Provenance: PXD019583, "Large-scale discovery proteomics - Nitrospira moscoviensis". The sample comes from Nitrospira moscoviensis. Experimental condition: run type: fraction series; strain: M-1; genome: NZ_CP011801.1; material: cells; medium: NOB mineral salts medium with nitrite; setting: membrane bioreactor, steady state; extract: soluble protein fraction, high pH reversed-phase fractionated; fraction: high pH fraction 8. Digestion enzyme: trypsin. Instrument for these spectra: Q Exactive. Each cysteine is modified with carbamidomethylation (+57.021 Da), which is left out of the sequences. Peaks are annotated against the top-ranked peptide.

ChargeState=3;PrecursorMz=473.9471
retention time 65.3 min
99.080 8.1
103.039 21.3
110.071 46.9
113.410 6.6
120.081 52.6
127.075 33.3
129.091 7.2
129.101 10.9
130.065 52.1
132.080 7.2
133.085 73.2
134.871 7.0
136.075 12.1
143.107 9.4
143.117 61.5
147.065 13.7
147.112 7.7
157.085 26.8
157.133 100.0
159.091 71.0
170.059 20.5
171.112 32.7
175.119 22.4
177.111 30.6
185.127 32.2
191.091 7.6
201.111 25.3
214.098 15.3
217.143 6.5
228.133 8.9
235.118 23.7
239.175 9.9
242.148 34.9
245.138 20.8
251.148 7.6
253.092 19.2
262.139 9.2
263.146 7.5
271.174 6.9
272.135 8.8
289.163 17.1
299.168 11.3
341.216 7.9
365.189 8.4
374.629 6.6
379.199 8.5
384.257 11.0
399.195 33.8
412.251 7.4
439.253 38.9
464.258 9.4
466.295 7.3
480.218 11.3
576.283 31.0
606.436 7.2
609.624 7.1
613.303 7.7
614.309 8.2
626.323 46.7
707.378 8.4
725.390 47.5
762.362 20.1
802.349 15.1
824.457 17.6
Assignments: 147.112 = y1; 262.139 = y2; 399.195 = y3; 626.323 = y6; 725.390 = y7; 824.457 = y8; 185.127 = b2; 242.148 = b3; 129.101 = y1-H2O; 707.378 = y7-H2O; 157.133 = a2; 228.133 = internal GGI; 299.168 = internal GIAG; 341.216 = internal AGLV; 365.189 = internal GGIH; 110.071 = H immonium
Best candidate: ALGIAGLVVGGIHDK 99%
Mods: none
Formula: C64H110N18O18
Calculated mass: 1418.8245 Da
Precursor mass error: -3.6 ppm
From protein: KOW domain-containing protein (NITMOv2_3301, A0A0K2GFR2)
Protein's organism: Nitrospira moscoviensis
Neutral mass: 1418.819 Da
Residues whose order the peaks leave open: A1-L2, I4-L7, G10-I12